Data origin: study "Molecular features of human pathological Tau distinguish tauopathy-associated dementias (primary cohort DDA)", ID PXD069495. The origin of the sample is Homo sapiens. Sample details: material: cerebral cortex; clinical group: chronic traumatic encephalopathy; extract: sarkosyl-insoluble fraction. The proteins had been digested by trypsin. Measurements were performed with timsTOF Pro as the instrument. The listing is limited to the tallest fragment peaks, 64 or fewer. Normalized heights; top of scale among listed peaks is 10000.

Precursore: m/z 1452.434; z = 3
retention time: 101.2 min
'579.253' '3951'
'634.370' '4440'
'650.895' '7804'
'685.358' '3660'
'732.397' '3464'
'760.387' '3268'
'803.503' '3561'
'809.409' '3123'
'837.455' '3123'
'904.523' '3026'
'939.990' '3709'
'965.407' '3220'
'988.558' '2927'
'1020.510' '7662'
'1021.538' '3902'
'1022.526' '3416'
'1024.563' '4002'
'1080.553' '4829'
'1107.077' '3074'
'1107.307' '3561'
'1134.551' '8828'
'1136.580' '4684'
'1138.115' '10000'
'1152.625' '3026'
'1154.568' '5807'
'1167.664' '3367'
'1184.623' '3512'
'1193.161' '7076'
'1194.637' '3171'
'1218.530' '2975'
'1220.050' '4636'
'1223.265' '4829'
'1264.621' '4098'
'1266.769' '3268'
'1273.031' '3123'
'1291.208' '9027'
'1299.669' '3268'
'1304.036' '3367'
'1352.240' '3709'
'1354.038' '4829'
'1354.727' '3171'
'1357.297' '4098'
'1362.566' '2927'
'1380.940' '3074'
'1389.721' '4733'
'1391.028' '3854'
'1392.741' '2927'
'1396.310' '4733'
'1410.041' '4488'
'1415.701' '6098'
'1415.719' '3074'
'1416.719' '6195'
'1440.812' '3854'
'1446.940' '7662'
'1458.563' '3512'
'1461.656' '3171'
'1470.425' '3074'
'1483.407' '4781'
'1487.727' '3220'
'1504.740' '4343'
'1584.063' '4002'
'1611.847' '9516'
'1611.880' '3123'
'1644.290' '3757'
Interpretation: LALYTAC(pam)GGVNPQQC(pam)LPVLLDVGTNNEELLRDPLYIGLK [tentative]
Explained peaks:
'579.253' '3951' [unknown]
'634.370' '4440' [unknown]
'650.895' '7804' [y11++]
'685.358' '3660' [unknown]
'732.397' '3464' [unknown]
'760.387' '3268' [unknown]
'803.503' '3561' [y7]
'809.409' '3123' [unknown]
'837.455' '3123' [unknown]
'904.523' '3026' [unknown]
'939.990' '3709' [unknown]
'965.407' '3220' [unknown]
'988.558' '2927' [unknown]
'1020.510' '7662' [b10]
'1021.538' '3902' [unknown]
'1022.526' '3416' [unknown]
'1024.563' '4002' [unknown]
'1080.553' '4829' [unknown]
'1107.077' '3074' [unknown]
'1107.307' '3561' [unknown]
'1134.551' '8828' [b11]
'1136.580' '4684' [unknown]
'1138.115' '10000' [unknown]
'1152.625' '3026' [unknown]
'1154.568' '5807' [unknown]
'1167.664' '3367' [unknown]
'1184.623' '3512' [y21-NH3++]
'1193.161' '7076' [y21++]
'1194.637' '3171' [unknown]
'1218.530' '2975' [unknown]
'1220.050' '4636' [unknown]
'1223.265' '4829' [unknown]
'1264.621' '4098' [unknown]
'1266.769' '3268' [unknown]
'1273.031' '3123' [unknown]
'1291.208' '9027' [y23++]
'1299.669' '3268' [unknown]
'1304.036' '3367' [unknown]
'1352.240' '3709' [unknown]
'1354.038' '4829' [unknown]
'1354.727' '3171' [unknown]
'1357.297' '4098' [unknown]
'1362.566' '2927' [unknown]
'1380.940' '3074' [unknown]
'1389.721' '4733' [unknown]
'1391.028' '3854' [unknown]
'1392.741' '2927' [unknown]
'1396.310' '4733' [unknown]
'1410.041' '4488' [unknown]
'1415.701' '6098' [unknown]
'1415.719' '3074' [unknown]
'1416.719' '6195' [unknown]
'1440.812' '3854' [unknown]
'1446.940' '7662' [unknown]
'1458.563' '3512' [unknown]
'1461.656' '3171' [unknown]
'1470.425' '3074' [unknown]
'1483.407' '4781' [unknown]
'1487.727' '3220' [b14]
'1504.740' '4343' [unknown]
'1584.063' '4002' [unknown]
'1611.847' '9516' [unknown]
'1611.880' '3123' [unknown]
'1644.290' '3757' [unknown]